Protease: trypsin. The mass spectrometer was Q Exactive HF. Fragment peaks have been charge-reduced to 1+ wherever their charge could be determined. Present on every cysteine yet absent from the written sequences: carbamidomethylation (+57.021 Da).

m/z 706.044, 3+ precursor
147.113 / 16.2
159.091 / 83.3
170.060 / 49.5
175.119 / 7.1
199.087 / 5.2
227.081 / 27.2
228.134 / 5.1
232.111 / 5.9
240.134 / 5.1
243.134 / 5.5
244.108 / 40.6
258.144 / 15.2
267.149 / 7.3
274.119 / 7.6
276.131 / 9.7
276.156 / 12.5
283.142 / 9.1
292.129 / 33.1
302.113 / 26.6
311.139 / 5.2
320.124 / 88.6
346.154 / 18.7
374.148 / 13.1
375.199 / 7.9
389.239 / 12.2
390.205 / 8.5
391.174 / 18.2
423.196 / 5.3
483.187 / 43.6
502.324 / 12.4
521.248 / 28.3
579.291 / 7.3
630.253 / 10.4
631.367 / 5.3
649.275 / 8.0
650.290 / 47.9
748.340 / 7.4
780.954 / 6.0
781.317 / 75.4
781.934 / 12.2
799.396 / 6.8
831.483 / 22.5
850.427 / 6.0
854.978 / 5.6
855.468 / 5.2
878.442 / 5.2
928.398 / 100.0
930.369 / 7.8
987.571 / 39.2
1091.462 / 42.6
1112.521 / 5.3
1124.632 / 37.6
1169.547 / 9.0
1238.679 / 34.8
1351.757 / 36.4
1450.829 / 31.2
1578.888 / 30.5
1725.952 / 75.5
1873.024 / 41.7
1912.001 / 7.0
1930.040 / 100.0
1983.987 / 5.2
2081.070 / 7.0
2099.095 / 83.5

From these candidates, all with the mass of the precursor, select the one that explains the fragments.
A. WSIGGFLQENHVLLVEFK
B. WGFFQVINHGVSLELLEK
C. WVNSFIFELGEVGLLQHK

Option B.

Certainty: 99%
Peak labels:
  147.113 y1
  159.091 Imm-W
  228.134 internal QV
  243.134 internal LE
  244.108 b2
  258.144 y2-H2O
  276.156 y2
  389.239 y3
  391.174 b3
  502.324 y4
  631.367 y5
  649.275 b5-NH3
  748.340 b6-NH3
  799.396 b14-NH3++
  831.483 y7
  987.571 y9
  1112.521 b9-NH3
  1124.632 y10
  1169.547 b10-NH3
  1238.679 y11
  1351.757 y12
  1450.829 y13
  1578.888 y14
  1725.952 y15
  1873.024 y16
  1930.040 y17